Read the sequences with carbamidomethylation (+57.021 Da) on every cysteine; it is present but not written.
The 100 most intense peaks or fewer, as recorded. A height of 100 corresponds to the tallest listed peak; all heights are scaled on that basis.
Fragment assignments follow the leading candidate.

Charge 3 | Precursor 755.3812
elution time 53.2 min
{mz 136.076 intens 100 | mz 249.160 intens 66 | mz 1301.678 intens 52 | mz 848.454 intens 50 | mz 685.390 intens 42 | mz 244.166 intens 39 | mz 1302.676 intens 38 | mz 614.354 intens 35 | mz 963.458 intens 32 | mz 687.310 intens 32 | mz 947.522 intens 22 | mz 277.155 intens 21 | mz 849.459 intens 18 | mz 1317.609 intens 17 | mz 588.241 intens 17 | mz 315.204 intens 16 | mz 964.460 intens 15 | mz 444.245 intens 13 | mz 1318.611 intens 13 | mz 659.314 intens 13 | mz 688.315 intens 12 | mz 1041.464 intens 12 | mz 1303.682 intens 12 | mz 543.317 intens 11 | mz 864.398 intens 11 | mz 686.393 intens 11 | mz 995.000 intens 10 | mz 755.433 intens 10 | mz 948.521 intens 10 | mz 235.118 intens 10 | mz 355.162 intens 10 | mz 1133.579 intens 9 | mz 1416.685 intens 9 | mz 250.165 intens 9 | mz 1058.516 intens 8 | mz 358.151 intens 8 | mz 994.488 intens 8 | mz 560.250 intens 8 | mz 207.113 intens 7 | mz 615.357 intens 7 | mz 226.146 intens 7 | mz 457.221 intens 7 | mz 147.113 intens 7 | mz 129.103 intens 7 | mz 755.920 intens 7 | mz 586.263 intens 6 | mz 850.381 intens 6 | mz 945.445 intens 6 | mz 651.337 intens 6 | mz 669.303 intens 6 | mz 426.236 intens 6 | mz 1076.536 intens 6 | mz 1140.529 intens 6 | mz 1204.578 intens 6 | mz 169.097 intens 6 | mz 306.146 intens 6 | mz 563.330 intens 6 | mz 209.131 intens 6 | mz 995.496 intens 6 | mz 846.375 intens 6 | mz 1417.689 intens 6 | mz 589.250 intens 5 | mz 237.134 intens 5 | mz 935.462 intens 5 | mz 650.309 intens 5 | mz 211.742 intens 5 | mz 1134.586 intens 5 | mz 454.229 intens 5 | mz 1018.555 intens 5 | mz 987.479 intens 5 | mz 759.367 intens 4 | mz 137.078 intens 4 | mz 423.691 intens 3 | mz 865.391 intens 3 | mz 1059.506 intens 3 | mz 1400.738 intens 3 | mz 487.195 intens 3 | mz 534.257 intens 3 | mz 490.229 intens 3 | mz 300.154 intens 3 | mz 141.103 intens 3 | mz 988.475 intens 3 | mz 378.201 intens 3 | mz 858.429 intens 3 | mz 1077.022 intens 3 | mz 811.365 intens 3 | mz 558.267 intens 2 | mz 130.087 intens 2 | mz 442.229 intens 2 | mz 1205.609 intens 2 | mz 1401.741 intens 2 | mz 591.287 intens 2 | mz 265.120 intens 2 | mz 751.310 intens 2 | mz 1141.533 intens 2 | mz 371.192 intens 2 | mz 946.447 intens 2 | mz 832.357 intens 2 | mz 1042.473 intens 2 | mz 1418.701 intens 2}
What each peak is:
129.103,y1-18
130.087,y1-17
136.076,imm Y
137.078,imm Y isotope
141.103,PA-28 internal
147.113,y1
169.097,PA internal
237.134,HV internal
244.166,y2
249.160,a2
250.165,a2 isotope
265.120,YT internal
277.155,b2
300.154,AVE internal
306.146,YAA internal
315.204,y3
355.162,PAGE internal
358.151,GYH internal
371.192,AAVE internal
378.201,b3
423.691,b7-18^2+
426.236,y4-18
444.245,y4
454.229,PAGEV internal
457.221,GYHV internal
487.195,EGYH internal
543.317,y5
614.354,y6
615.357,y6 isotope
650.309,b12-18^2+
651.337,y13^2+
659.314,b12^2+
685.390,y7
686.393,y7 isotope
846.375,b7-18
848.454,y8
849.459,y8 isotope
864.398,b7
935.462,y18-17^2+
945.445,b8-18
946.447,b8-18 isotope
947.522,y9
948.521,y9 isotope
963.458,b8
964.460,b8 isotope
994.488,y19^2+
1059.506,b20^2+
1133.579,y11
1134.586,y11 isotope
1301.678,y13
1302.676,y13 isotope
1303.682,y13 2nd isotope
1317.609,b12
1318.611,b12 isotope
1400.738,y14
1401.741,y14 isotope
1416.685,b13
1417.689,b13 isotope
1418.701,b13 2nd isotope
Peptide: LYTEGYHVPAGEVYAAVEAPK [99%]
Formula: C105H154N24O32
Mass error: +2.5 ppm
Bond coverage: 14 of 20
Protein: NADH-quinone oxidoreductase subunit D (nuoD, Q57DU8)
Protein positions: 317-337
Protein's organism: Brucella abortus

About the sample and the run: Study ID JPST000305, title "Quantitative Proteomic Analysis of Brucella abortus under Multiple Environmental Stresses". The material is from Brucella abortus. Recorded for this sample: strain: 104-M; material: cells. Proteins were subjected to digestion with trypsin. MS used: Q Exactive.